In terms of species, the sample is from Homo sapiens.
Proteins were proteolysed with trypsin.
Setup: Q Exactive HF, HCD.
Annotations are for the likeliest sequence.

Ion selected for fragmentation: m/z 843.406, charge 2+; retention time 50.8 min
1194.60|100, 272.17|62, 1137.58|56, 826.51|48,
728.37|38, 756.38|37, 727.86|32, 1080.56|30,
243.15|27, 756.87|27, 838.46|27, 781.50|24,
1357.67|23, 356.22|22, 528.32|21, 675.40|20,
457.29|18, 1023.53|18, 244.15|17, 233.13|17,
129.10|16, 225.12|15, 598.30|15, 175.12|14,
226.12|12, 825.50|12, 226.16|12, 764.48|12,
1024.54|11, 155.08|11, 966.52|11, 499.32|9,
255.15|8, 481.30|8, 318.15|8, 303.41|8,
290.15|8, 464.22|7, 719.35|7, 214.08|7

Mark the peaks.
175.12: y1 +R; 272.17: y2 +P; 457.29: y3 +K[Carbamidomethyl]; 528.32: y4 +A; 675.40: y5 +F; 838.46: y6 +Y; 966.52: y7 +Q; 1023.53: y8 +G; 1080.56: y9 +G; 1137.58: y10 +G; 1194.60: y11 +G; 1357.67: y12 +Y; 727.86: y13++ +P; 756.38: y14++ +G; 255.15: y2-NH3; 719.35: y13-NH3++; 214.08: b3-H2O; 155.08: internal-GP; 318.15: internal-GPY

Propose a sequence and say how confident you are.
1. SSGPYGGGGQYFAK[Carbamidomethyl]PR [very likely, 90%]